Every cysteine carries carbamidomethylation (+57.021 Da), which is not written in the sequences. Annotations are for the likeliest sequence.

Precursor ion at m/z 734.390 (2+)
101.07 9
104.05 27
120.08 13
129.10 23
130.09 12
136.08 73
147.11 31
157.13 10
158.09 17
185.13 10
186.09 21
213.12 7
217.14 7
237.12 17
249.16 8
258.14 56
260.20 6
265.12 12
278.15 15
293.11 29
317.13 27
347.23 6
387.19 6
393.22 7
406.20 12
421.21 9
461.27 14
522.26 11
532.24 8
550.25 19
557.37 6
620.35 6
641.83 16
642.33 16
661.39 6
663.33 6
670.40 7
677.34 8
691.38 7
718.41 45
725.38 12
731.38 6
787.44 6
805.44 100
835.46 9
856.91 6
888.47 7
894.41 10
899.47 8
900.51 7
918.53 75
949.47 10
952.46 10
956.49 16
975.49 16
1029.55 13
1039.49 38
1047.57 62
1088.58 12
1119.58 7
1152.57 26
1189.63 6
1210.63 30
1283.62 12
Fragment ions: 129.10: y1-H2O; 130.09: y1-NH3; 136.08: immonium Y; 147.11: y1; 258.14: b3; 265.12: int(YE-CO); 293.11: int(YE); 347.23: y3; 387.19: int(ELSG); 406.20: int(LYE); 421.21: b4; 461.27: y4; 522.26: a5; 532.24: b5-H2O; 550.25: b5; 661.39: y6; 663.33: b6; 718.41: y7; 725.38: p-H2O 2+; 805.44: y8; 900.51: y9-H2O; 918.53: y9; 1029.55: y10-H2O; 1047.57: y10; 1210.63: y11
Plausible peptides:
* SGLYELSGTVNTVK, probability 0.99
Modifications: none | Formula: C64H106N16O23 | Bonds covered: 9 of 13 | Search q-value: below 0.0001
Another precursor seems to contribute: NAMLSNM(+15.99)ACSLIK/2 at m/z 734.85, with 186.09: b2; 260.20: y2; 317.13: b3; 620.35: y5; 691.38: y6; 952.46: y8; 1039.49: y9; 1152.57: y10; 1283.62: y11

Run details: Enzyme: trypsin. These are HCD spectra acquired on Orbitrap Exploris 480.